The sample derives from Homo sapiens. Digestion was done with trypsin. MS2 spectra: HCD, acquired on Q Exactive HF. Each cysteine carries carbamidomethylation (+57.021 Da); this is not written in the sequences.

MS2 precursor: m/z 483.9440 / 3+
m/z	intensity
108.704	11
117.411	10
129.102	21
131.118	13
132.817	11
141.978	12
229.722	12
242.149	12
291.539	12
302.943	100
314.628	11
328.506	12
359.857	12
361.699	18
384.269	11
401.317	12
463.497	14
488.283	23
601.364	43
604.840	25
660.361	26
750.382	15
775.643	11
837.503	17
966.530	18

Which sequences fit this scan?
{"LQNKEHVIEALR": "99%"}

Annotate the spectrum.
488.28 y4 | 601.36 y5 | 837.50 y7 | 966.53 y8 | 604.84 y10 2+ | 242.15 b2 | 750.38 b6 | 660.36 y11-NH3 2+

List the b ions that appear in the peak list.
b2 and b6.

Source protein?
Large ribosomal subunit protein uL16 (RPL10, P27635), residues 142 to 153.

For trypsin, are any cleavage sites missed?
Cleavage did not occur after K4; the total is 1.

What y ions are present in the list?
y4, y5, y7, y8 and y10.